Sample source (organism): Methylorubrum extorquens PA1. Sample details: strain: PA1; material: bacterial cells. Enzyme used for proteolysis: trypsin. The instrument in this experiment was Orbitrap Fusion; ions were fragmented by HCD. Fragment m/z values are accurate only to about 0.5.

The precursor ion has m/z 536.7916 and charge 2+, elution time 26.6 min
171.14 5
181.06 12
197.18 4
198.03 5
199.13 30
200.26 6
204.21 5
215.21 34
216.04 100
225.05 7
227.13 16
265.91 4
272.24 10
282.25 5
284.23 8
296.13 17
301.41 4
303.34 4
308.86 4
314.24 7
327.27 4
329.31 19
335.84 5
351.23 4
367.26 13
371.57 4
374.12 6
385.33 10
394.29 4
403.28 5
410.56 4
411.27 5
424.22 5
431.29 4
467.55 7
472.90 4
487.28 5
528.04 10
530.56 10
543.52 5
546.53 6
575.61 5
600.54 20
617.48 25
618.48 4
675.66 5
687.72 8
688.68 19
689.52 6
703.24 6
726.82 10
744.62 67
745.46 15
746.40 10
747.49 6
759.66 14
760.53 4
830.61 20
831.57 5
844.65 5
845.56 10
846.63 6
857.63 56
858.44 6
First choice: SQLGSGTAVPR (confidence 99%)
PTMs: none; Molecular formula: C44H77N15O16; Calculated monoisotopic mass: 1071.5673 Da; Precursor error: +1.3 ppm; Intensity explained: 48%; Bonds covered: 7 of 10; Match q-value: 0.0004; Residues the ladder does not order: S1-Q2, T7-A8, P10-R11
Matched peaks:
m/z 272.24: y2
m/z 371.57: y3
m/z 543.52: y5
m/z 600.54: y6
m/z 687.72: y7
m/z 744.62: y8
m/z 857.63: y9
m/z 216.04: b2
m/z 329.31: b3
m/z 530.56: b6
m/z 199.13: b2-NH3
m/z 301.41: a3
m/z 528.04: p-H2O++
m/z 745.46: y8 isotope
m/z 858.44: y9 isotope